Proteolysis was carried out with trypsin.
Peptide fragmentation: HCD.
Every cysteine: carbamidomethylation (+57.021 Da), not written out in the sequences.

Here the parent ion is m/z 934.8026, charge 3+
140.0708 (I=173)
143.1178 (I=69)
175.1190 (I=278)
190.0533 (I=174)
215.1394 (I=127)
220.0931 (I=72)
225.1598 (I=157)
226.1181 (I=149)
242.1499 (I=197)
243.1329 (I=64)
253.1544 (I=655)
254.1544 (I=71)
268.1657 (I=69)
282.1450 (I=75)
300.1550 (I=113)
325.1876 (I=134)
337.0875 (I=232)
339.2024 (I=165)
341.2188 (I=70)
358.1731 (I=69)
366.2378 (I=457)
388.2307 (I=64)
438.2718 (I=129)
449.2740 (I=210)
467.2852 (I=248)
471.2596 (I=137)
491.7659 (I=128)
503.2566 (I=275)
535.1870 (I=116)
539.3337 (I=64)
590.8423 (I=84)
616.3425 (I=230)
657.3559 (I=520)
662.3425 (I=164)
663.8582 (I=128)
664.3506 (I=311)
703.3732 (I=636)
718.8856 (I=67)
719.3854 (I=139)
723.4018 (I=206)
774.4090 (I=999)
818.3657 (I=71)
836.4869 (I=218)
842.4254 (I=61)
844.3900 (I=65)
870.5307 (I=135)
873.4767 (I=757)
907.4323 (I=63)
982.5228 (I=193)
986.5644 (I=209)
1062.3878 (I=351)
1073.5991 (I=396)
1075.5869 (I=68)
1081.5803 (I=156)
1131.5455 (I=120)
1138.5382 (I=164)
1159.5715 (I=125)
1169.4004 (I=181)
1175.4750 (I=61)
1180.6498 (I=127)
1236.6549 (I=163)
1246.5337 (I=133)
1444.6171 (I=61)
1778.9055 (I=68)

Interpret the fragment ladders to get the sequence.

Since the precursor at m/z 934.8026 has charge 3+, its neutral mass is 2801.386 Da.

Take water plus a proton (19.018) as the start and read the y series from the C-terminus:
y1 175.1190: +156.1012 = R
y3 388.2307: +213.1117 = a gap that could be G + R, or N + V
y4 503.2566: +115.0259 = D
y5 616.3425: +113.0859 = L/I
y6 703.3732: +87.0307 = S
y7 774.4090: +71.0358 = A
y8 873.4767: +99.0677 = V
y9 986.5644: +113.0877 = L/I
y10 1073.5991: +87.0347 = S
y11 1236.6549: +163.0558 = Y
The whole peptide (MH+) lies 1565.74 above the last y ion, matching residues left unassigned

b series (read from the N-terminus; start 1.007, a proton):
b1 140.0708: +139.0635 = P with the terminal +42.01
b2 253.1544: +113.0836 = L/I
b3 366.2378: +113.0834 = L/I
b4 467.2852: +101.0474 = T
b6 723.4018: +256.1166 = tentatively Q + Q
b7 836.4869: +113.0851 = L/I

Given the precursor mass, the b ion at 836.4869 and the y ion at 1236.6549 break bonds that are 730.26 apart: residues left unassigned

What the steps support is (ac)-PLLT(256.1166 Da)L(730.26 Da)YSLVASLD(213.1117 Da)R; they leave the rest open. Mass does not tell L from I, so L stands for either.

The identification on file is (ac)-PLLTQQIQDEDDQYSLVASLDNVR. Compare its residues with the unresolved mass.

Gap 256.1166 -> QQ (256.117)
Gap 730.26 -> QDEDDQ (730.241)
Gap 213.1117 -> NV (213.111)
Total: 2801.372 Da calculated, 2801.386 Da from the precursor.

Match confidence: 90%
Matched peaks: [(774.41, "y7"), (873.48, "y8"), (253.15, "b2"), (703.37, "y6"), (366.24, "b3"), (1073.60, "y10"), (175.12, "y1"), (503.26, "y4"), (467.29, "b4"), (616.34, "y5"), (836.49, "b7"), (449.27, "b4-H2O"), (986.56, "y9"), (723.40, "b6"), (242.15, "int. QI"), (140.07, "b1"), (1236.65, "y11"), (225.16, "a2"), (215.14, "int. LT"), (358.17, "int. TQQ"), (388.23, "y3")]